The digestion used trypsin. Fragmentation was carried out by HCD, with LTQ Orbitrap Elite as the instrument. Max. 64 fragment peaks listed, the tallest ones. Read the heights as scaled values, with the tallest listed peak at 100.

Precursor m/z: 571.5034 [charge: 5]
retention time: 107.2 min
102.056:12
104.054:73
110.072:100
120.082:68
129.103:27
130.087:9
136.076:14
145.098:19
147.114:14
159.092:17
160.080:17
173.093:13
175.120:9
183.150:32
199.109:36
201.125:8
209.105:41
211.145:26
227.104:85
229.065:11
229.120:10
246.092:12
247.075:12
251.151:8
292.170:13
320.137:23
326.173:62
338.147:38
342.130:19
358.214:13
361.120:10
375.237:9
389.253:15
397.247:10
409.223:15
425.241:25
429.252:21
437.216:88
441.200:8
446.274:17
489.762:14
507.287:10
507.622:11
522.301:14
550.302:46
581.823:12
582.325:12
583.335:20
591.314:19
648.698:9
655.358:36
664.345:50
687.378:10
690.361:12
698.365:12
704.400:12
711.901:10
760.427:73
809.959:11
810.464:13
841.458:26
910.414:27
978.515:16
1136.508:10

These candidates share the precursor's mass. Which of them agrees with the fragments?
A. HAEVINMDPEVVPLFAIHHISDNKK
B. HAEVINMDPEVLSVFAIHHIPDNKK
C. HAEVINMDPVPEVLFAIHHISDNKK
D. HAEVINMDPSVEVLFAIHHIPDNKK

Final answer: A, HAEVINMDPEVVPLFAIHHISDNKK. Matching the b and y ions to the spectrum gives 21 for A, 11 for B, 17 for C and 9 for D.

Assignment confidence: 99%
Interpreted peaks: 147.114 -> y_1, 389.253 -> y_3, 591.314 -> y_5, 704.400 -> y_6, 841.458 -> y_7, 978.515 -> y_8, 489.762 -> y_8++, 581.823 -> y_10++, 655.358 -> y_11++, 711.901 -> y_12++, 760.427 -> y_13++, 507.287 -> y_13+++, 809.959 -> y_14++, 648.698 -> y_17+++, 209.105 -> b_2, 338.147 -> b_3, 437.216 -> b_4, 550.302 -> b_5, 664.345 -> b_6, 910.414 -> b_8, 1136.508 -> b_10, 129.103 -> y_1-H2O, 130.087 -> y_1-NH3, 687.378 -> y_6-NH3, 320.137 -> b_3-H2O, 409.223 -> a_4, 183.150 -> int(PL-CO), 199.109 -> int(PE-CO), 201.125 -> int(IS), 211.145 -> int(PL), 227.104 -> int(PE), 229.120 -> int(EV), 246.092 -> int(NM), 247.075 -> int(MD), 251.151 -> int(IH), 326.173 -> int(PEV), 342.130 -> int(DPE), 358.214 -> int(PLF), 361.120 -> int(NMD), 425.241 -> int(PEVV), 429.252 -> int(PLFA), 441.200 -> int(DPEV), 102.056 -> imm. E, 104.054 -> imm. M, 110.072 -> imm. H, 120.082 -> imm. F, 507.622 -> y_13+++ isotope, 582.325 -> y_10++ isotope, 810.464 -> y_14++ isotope